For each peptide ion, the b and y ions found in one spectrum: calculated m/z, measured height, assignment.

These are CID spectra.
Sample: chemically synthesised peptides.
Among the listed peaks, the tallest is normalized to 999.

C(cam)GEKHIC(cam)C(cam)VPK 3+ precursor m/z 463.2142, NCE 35
147.113	36	y1
218.059	36	b2
238.102	36	b4(2+)
244.166	182	y2
252.136	18	y4(2+)
306.632	54	b5(2+)
332.151	36	y5(2+)
343.234	36	y3
347.102	127	b3
363.174	73	b6(2+)
388.693	490	y6(2+)
443.189	91	b7(2+)
457.223	999	y7(2+)
503.265	127	y4
521.270	200	y8(2+)
523.204	127	b8(2+)
572.738	618	b9(2+)
585.792	54	y9(2+)
612.256	218	b5
614.302	164	y10(2+)
621.265	218	b10(2+)
663.295	363	y5
725.340	36	b6
776.379	91	y6
913.438	18	y7

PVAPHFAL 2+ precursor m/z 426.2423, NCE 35
132.102	20	y1
197.128	160	b2
203.139	40	y2
251.642	110	b5(2+)
268.166	70	b3
325.176	519	b6(2+)
350.207	60	y3
360.695	999	b7(2+)
365.218	10	b4
377.716	10	y7(2+)
487.266	70	y4
502.277	200	b5
584.319	110	y5
649.346	80	b6
655.356	420	y6
720.383	80	b7
754.425	60	y7

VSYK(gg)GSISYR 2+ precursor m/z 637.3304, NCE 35
338.182	60	y2
425.214	300	y3
462.749	160	y7(2+)
538.298	80	y4
544.280	999	y8(2+)
550.275	20	b9(2+)
587.796	290	y9(2+)
592.309	330	b4
625.330	100	y5
649.330	20	b5
682.352	889	y6
736.362	40	b6
849.446	130	b7
924.490	180	y7
936.479	30	b8
1087.553	50	y8
1099.542	40	b9
1174.585	10	y9

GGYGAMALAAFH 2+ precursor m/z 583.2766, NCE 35
278.114	50	b3
303.145	200	y2
335.135	80	b4
374.182	819	y3
406.172	400	b5
416.213	10	y8(2+)
444.723	30	y9(2+)
445.219	939	y4
526.255	390	y10(2+)
537.213	519	b6
554.766	80	y11(2+)
558.303	749	y5
608.250	270	b7
629.341	979	y6
721.334	629	b8
760.381	999	y7
792.371	699	b9
831.418	230	y8
863.408	260	b10
888.440	400	y9
1010.476	130	b11

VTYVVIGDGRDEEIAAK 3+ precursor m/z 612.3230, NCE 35
201.123	50	b2
364.187	20	b3
463.255	60	b4
494.757	50	y9(2+)
531.314	10	y5
552.270	40	y10(2+)
562.324	50	b5
580.781	240	y11(2+)
637.323	120	y12(2+)
675.408	50	b6
686.857	390	y13(2+)
736.391	240	y14(2+)
775.383	10	y7
817.923	999	y15(2+)
847.456	10	b8
868.447	120	y16(2+)

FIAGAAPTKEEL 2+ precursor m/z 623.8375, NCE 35
261.160	200	b2
332.197	90	b3
358.695	10	y6(2+)
389.218	40	b4
390.187	40	y3
429.248	20	b9(2+)
458.243	20	y9(2+)
460.255	230	b5
493.769	120	b10(2+)
518.282	50	y4
531.293	589	b6
550.303	190	y11(2+)
558.290	689	b11(2+)
628.345	10	b7
716.383	999	y6
729.393	40	b8
787.420	460	y7
857.488	90	b9
858.457	120	y8
915.478	220	y9
986.531	719	b10
1115.573	220	b11

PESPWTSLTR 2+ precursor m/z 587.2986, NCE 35
175.119	30	y1
227.103	330	b2
276.167	60	y2
289.169	20	y5(2+)
314.135	360	b3
382.208	50	y6(2+)
389.251	80	y3
411.187	30	b4
430.735	170	y7(2+)
474.251	480	y8(2+)
476.283	190	y4
538.772	170	y9(2+)
577.330	879	y5
597.267	30	b5
698.314	60	b6
763.410	140	y6
785.346	50	b7
860.462	969	y7
898.430	30	b8
947.495	999	y8
999.478	50	b9
1076.537	120	y9

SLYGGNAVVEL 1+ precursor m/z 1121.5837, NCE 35
364.187	14	b3
592.273	69	b6
644.361	125	y6
663.310	236	b7
701.383	42	y7
758.404	97	y8
762.378	611	b8
861.446	930	b9
921.468	333	y9
990.489	999	b10

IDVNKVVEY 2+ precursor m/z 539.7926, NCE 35
182.081	430	y1
229.118	160	b2
285.666	20	b5(2+)
311.124	190	y2
319.181	10	y5(2+)
328.187	50	b3
376.203	20	y6(2+)
410.192	120	y3
442.230	50	b4
449.256	999	b8(2+)
483.251	80	y8(2+)
509.261	90	y4
570.325	70	b5
637.356	40	y5
669.393	200	b6
751.398	100	y6
768.461	719	b7
850.467	240	y7
897.504	909	b8

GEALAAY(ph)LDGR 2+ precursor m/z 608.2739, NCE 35
187.071	60	b2
232.140	140	y2
258.108	260	b3
347.167	130	y3
371.193	230	b4
423.181	30	y7(2+)
442.230	290	b5
460.251	180	y4
479.723	100	y8(2+)
513.267	250	b6
515.242	190	y9(2+)
703.281	480	y5
756.296	160	b7
774.318	819	y6
845.355	999	y7
869.380	120	b8
958.439	110	y8
984.407	190	b9
1029.476	40	y9
1041.429	50	b10

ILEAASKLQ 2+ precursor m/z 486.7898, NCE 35
147.076	60	y1
227.175	509	b2
260.160	80	y2
273.666	30	y5(2+)
356.218	290	b3
357.213	50	b7(2+)
373.706	110	y7(2+)
388.255	170	y3
413.755	190	b8(2+)
427.255	200	b4
430.248	70	y8(2+)
475.287	400	y4
498.292	150	b5
546.325	400	y5
585.324	80	b6
617.362	470	y6
713.419	70	b7
746.404	999	y7
826.503	240	b8
859.488	40	y8

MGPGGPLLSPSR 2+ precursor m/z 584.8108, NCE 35
343.143	20	b4
359.204	100	y3
400.165	90	b5
446.236	280	y4
490.780	999	y10(2+)
497.218	10	b6
519.291	230	y11(2+)
559.320	80	y5
610.302	30	b7
672.404	10	y6
723.386	140	b8
769.457	300	y7
810.418	40	b9
826.478	110	y8
883.500	40	y9
980.552	20	y10
1037.574	30	y11